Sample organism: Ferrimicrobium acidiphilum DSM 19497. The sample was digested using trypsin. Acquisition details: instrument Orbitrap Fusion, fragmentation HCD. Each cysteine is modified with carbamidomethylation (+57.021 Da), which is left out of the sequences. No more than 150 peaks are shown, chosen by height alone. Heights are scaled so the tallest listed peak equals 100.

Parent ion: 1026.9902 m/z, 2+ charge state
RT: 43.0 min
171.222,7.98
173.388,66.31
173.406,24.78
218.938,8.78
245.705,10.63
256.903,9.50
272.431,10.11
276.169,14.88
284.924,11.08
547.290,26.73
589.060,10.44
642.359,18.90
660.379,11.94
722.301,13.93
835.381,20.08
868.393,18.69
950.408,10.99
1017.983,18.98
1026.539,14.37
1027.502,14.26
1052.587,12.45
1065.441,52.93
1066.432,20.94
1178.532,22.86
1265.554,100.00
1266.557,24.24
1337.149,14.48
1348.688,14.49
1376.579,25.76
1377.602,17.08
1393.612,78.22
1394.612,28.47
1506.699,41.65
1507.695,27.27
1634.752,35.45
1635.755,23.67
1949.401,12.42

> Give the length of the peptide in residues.
The peptide has 19 residues.

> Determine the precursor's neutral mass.
2051.966 Da; that is (m/z − 1.00728) times 2.

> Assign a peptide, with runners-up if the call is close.
* GFLTGAIQSIDDLDESDTR, secure

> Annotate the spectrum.
276.169 y(2) | 722.301 y(6) | 835.381 y(7) | 950.408 y(8) | 1065.441 y(9) | 1178.532 y(10) | 1265.554 y(11) | 1393.612 y(12) | 1506.699 y(13) | 1634.752 y(15) | 868.393 y(16)^2+ | 547.290 b(6) | 660.379 b(7) | 1376.579 y(12)-NH3 | 642.359 b(7)-H2O | 1017.983 p-H2O^2+ | 1266.557 y(11) M+1 | 1394.612 y(12) M+1 | 1507.695 y(13) M+1 | 1635.755 y(15) M+1

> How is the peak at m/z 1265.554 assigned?
m/z 1265.554 is y(11): the last 11 residues (SIDDLDESDTR), charge 1+.

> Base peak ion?
The ion y(11) gives the peak at m/z 1265.554; it corresponds to the last 11 residues (SIDDLDESDTR), charge 1+.

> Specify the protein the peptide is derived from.
General stress protein 69 (yhdN3, A0A0D8FR33), residues 208 to 226.

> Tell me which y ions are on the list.
y2, y6, y7, y8, y9, y10, y11, y12, y13, y15 and y16.